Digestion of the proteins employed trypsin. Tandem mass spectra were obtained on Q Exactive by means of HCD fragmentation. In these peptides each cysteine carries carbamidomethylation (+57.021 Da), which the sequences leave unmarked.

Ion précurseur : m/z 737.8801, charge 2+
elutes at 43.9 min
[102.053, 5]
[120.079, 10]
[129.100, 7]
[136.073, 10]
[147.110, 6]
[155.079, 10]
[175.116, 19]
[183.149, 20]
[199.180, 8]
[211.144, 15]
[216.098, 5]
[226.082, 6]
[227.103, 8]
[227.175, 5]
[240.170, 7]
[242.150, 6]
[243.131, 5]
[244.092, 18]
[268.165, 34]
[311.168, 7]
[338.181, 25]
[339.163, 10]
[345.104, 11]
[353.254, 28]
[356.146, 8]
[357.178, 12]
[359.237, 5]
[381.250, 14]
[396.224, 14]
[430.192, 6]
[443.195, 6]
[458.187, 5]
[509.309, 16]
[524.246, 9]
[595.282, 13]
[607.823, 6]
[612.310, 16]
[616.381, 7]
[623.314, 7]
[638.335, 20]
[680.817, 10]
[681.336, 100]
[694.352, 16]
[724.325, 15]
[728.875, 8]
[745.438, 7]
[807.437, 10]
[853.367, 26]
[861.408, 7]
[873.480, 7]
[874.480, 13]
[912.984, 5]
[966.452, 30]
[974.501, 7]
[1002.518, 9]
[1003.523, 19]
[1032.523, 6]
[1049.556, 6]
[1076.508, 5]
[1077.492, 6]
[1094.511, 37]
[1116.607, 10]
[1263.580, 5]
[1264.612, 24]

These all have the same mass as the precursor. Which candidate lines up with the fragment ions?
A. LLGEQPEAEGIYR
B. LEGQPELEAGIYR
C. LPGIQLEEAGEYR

C, sequence LPGIQLEEAGEYR.

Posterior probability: 99%
Ions assigned: 102.053: E immonium | 136.073: Y immonium | 175.116: y_1 | 183.149: a_2 | 211.144: b_2 | 240.170: a_3 | 242.150: IQ internal | 268.165: b_3 | 338.181: y_2 | 353.254: a_4 | 381.250: b_4 | 396.224: PGIQ internal | 509.309: b_5 | 524.246: y_4 | 595.282: y_5 | 681.336: y_12^2 | 724.325: y_6 | 728.875: prec-H2O^2 | 853.367: y_7 | 966.452: y_8 | 1076.508: y_9-H2O | 1077.492: y_9-NH3 | 1094.511: y_9 | 1264.612: y_11
Likely interfering peptide: ENLLEEQGSIALR (2+), giving 244.092: b_2 | 357.178: b_3 | 359.237: y_3 | 616.381: y_6 | 873.480: y_8 | 1002.518: y_9